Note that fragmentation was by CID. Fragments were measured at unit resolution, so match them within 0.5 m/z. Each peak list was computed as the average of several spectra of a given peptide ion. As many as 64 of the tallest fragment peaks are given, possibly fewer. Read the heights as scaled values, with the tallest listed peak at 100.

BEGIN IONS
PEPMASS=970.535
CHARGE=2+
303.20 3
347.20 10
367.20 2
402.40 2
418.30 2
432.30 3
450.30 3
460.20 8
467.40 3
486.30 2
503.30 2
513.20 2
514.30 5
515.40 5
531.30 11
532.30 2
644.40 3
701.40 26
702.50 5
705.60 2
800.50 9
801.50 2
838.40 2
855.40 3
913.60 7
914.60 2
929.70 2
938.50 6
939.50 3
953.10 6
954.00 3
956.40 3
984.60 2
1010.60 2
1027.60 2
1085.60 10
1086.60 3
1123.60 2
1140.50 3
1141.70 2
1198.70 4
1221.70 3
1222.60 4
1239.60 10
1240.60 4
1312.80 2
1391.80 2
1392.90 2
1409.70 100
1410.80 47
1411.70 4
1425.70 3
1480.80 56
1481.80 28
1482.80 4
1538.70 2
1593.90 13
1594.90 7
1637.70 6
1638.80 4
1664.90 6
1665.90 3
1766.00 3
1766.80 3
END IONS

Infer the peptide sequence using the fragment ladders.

At charge 2+, a precursor m/z of 970.535 gives a neutral mass of 1939.055 Da.

Stepping through the y ions from the C-terminus, beginning from water plus a proton (19.018):
y(n) 303.20: +284.18 = a gap consistent with F + H, or H + M(+15.99), or K/Q + R
y(n) 402.40: +99.20 = V
y(n) 515.40: +113.00 = L/I
y(n) 644.40: +129.00 = E
y(n) 701.40: +57.00 = G
y(n) 800.50: +99.10 = V
y(n) 913.60: +113.10 = L/I
y(n) 984.60: +71.00 = A
y(n) 1085.60: +101.00 = T
y(n) 1198.70: +113.10 = L/I
y(n) 1312.80: +114.10 = N
y(n) 1409.70: +96.90 = P
y(n) 1480.80: +71.10 = A
y(n) 1593.90: +113.10 = L/I
y(n) 1664.90: +71.00 = A
From the last y ion to the intact peptide (MH+): 275.16 = a gap consistent with F + K/Q, or K/Q + M(+15.99)

b series, read from the N-terminus, starting from a proton (1.007):
b(n) 347.20: +346.19 = an open gap
b(n) 460.20: +113.00 = L/I
b(n) 531.30: +71.10 = A
b(n) 855.40: +324.10 = an open gap
b(n) 956.40: +101.00 = T
b(n) 1027.60: +71.20 = A
b(n) 1140.50: +112.90 = L/I
b(n) 1239.60: +99.10 = V
b(n) 1425.70: +186.10 = a gap consistent with W, or A + D, or E + G, or S + V
b(n) 1538.70: +113.00 = L/I
b(n) 1637.70: +99.00 = V
b(n) 1766.00: +128.30 = a gap consistent with K/Q, or A + G
Last b -> MH+ - H2O (whole peptide): 156.05 = R

Result: <gap 275.16>ALAPNLTALVGELV<gap 128.30>R, incomplete where a mass is shown. Mass does not tell L from I, so L stands for either.

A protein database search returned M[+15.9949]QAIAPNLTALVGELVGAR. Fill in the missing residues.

M[+15.9949]Q weighs 275.094, for the gap of 275.16.
GA weighs 128.059, for the gap of 128.30.
The whole peptide comes to 1939.056 Da, against 1939.055 measured.

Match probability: 0.99
Annotation:
1409.70,y(14)
1480.80,y(15)
1410.80,y(14) M+1
1481.80,y(15) M+1
701.40,y(7)
1593.90,y(16)
531.30,b(5)
1239.60,b(12)
347.20,b(3)
1085.60,y(11)
800.50,y(8)
460.20,b(4)
913.60,y(9)
1594.90,y(16) M+1
938.50,b(9)-H2O
1637.70,b(16)
1664.90,y(17)
702.50,y(7) M+1
515.40,y(5)
514.30,b(5)-NH3
1240.60,b(12) M+1
1222.60,b(12)-NH3
1638.80,b(16) M+1
1198.70,y(12)
1086.60,y(11) M+1
1665.90,y(17) M+1
1140.50,b(11)
1766.00,b(18)
956.40,b(9)
855.40,b(8)
303.20,y(3)
1425.70,b(14)
1766.80,b(18) M+1
644.40,y(6)
1221.70,b(12)-H2O
432.30,a(4)
801.50,y(8) M+1
1538.70,b(15)
1027.60,b(10)
402.40,y(4)
1391.80,y(14)-H2O
513.20,b(5)-H2O
914.60,y(9) M+1
984.60,y(10)
838.40,b(8)-NH3
1123.60,b(11)-NH3
1312.80,y(13)
532.30,b(5) M+1
1141.70,b(11) M+1
503.30,a(5)
1010.60,b(10)-NH3